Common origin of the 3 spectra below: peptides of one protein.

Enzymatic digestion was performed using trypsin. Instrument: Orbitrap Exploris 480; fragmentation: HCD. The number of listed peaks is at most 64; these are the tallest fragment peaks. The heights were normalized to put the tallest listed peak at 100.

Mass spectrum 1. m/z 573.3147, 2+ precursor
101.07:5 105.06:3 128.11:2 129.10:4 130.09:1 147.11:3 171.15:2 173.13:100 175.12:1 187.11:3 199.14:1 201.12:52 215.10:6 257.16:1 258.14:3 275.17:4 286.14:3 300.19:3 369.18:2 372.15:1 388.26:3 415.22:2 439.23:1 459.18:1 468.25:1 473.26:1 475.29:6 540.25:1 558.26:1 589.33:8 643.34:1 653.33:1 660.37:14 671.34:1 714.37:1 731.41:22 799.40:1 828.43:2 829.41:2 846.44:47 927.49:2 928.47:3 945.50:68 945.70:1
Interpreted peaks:
y1	147.11
y2	275.17
y3	388.26
y4	475.29
y5	589.33
y6	660.37
y7	731.41
y8	846.44
y9	945.50
y9++	473.26
b2	201.12
b3	300.19
b4	415.22
b7	671.34
y1-H2O	129.10
y1-NH3	130.09
y2-H2O	257.16
y2-NH3	258.14
y6-NH3	643.34
y7-NH3	714.37
y8-H2O	828.43
y8-NH3	829.41
y9-H2O	927.49
y9-NH3	928.47
b5-H2O	468.25
b7-H2O	653.33
a2	173.13
internal VV-CO	171.15
internal VD-CO	187.11
internal VV	199.14
internal VD	215.10
internal VDA	286.14
internal DAAN	372.15
immonium Q	101.07
Suggested sequence: TVVDAANSLQK
Conf.: very strong

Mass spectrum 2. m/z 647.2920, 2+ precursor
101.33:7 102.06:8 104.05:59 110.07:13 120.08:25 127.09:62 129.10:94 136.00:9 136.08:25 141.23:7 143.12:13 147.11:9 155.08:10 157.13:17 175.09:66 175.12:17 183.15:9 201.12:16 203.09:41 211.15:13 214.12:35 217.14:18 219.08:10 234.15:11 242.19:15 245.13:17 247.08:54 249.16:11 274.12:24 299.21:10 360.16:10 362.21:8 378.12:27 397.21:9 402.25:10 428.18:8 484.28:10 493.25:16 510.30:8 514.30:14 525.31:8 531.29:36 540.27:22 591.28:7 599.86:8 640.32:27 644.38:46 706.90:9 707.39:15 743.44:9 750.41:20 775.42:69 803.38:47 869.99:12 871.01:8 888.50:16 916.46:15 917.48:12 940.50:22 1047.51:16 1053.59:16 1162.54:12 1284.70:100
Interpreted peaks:
y1	147.11
y2	234.15
y3	362.21
y4	493.25
y5	640.32
y6	803.38
y7	916.46
y8	1047.51
y9	1162.54
b2	247.08
b3	378.12
y1-H2O	129.10
a2	219.08
internal DML	360.16
immonium M	104.05
immonium F	120.08
immonium Y	136.08
Suggested sequence: MDMLYFMQSK
Conf.: very strong
Looks chimeric with: AMAAALKPGEILMLENLR/3 at m/z 647.70, with y1 175.12, b2 203.09, b3 274.12, y4 531.29, y5 644.38, y6 775.42, b10 940.50, b11 1053.59, y11 1284.70

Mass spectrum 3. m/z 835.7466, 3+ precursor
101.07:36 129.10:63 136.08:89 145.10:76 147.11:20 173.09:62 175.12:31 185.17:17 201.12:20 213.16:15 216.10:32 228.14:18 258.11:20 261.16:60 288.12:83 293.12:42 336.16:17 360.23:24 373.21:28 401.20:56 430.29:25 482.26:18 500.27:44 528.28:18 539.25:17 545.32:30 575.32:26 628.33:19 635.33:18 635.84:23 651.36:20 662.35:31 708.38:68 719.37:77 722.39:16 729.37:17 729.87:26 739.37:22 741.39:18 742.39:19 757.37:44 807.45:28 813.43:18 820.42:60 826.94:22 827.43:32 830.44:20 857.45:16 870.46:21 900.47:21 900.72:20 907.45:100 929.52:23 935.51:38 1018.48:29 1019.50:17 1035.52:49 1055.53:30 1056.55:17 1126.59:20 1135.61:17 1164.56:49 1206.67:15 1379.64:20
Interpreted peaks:
y1	147.11
y2	261.16
y3	360.23
y5	575.32
y6	662.35
y7	719.37
y8	820.42
y9	907.45
y10	1035.52
y11	1164.56
y13	1379.64
b2	173.09
b3	288.12
b4	401.20
b5	500.27
b6	628.33
b7	757.37
b8	870.46
b10	1055.53
b11	1126.59
y1-H2O	129.10
y10-NH3	1018.48
b5-H2O	482.26
b7-H2O	739.37
a2	145.10
a4	373.21
internal LV-CO	185.17
internal LV	213.16
internal SQ	216.10
internal VQ	228.14
internal QE	258.11
immonium Q	101.07
Suggested sequence: TADLVQEINAASQEQSTGSSQVNK
Conf.: very strong

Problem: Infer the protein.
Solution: Methyl-accepting chemotaxis protein (C3Y92_08820, A0A4P6HJM6, Solidesulfovibrio carbinolicus).

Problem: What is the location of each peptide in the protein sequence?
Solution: MDMLYFMQSK (58-67), TVVDAANSLQK (132-142), TADLVQEINAASQEQSTGSSQVNK (577-600).

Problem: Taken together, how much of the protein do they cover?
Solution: 6% of the sequence (45 out of 697 residues).